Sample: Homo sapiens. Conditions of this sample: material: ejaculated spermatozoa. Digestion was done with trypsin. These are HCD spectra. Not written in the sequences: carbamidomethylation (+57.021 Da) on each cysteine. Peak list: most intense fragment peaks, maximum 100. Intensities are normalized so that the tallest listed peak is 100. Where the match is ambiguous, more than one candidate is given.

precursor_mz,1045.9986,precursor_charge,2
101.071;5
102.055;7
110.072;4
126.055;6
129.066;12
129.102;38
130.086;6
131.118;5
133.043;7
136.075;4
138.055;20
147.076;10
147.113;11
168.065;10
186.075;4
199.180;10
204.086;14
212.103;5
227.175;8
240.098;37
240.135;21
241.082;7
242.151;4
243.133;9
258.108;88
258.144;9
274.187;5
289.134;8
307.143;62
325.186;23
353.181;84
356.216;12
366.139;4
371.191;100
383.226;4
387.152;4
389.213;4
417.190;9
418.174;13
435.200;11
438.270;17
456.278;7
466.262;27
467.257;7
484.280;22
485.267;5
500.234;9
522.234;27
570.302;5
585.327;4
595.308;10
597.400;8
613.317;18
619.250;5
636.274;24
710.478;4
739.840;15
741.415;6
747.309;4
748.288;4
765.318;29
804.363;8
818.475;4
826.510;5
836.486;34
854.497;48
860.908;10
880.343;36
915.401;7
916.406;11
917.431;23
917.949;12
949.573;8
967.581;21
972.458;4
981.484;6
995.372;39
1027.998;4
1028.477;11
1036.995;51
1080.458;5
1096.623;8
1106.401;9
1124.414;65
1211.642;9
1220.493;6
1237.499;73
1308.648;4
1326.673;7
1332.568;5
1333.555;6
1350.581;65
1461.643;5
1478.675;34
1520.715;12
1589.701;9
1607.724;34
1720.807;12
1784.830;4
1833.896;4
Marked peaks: y1 +K at 147.11, y2 +C at 307.14, y3 +Q at 435.20, y4 +S at 522.23, y5 +N at 636.27, y6 +E at 765.32, y7 +D at 880.34, y8 +D at 995.37, y9 +E at 1124.41, y10 +I at 1237.50, y10^2 at 619.25, y11 +L at 1350.58, y12 +K at 1478.68, y12^2 at 739.84, y13 +E at 1607.72, y13^2 at 804.36, y14 +I at 1720.81, y14^2 at 860.91, y15 +L at 1833.90, y16^2 +Q at 981.48, b2 +EQ at 258.11, b3 +L at 371.19, b4 +I at 484.28, b5 +E at 613.32, b6 +K at 741.42, b7 +L at 854.50, b8 +I at 967.58, b9 +E at 1096.62, b10 +D at 1211.64, b11 +D at 1326.67, y1-H2O at 129.10, y1-NH3 at 130.09, y2-H2O at 289.13, y3-H2O at 417.19, y3-NH3 at 418.17, y6-H2O at 747.31, y6-NH3 at 748.29, y9-H2O at 1106.40, y11-H2O at 1332.57, y11-NH3 at 1333.56, y12-NH3 at 1461.64, y13-H2O at 1589.70, b2-H2O at 240.10, b2-NH3 at 241.08, b3-H2O at 353.18, b4-H2O at 466.26, b5-H2O at 595.31, b7-H2O at 836.49, b8-H2O at 949.57, a1 at 102.06, a4 at 456.28, a5 at 585.33, precursor-H2O^2 at 1037.00, int LI-CO at 199.18, int LI at 227.18, int EK-H2O at 240.14, int QL at 242.15, int IE at 243.13, int EK at 258.14, int LIE at 356.22, Q immonium at 101.07, C(cam) immonium at 133.04
First choice: EQLIEKLIEDDENSQCK
Probability correct: 99%
Mods: only the fixed ones; Precursor error: -0.5 ppm; Protein: L-lactate dehydrogenase C chain (LDHC, P07864); Order not fixed by the main ion series: none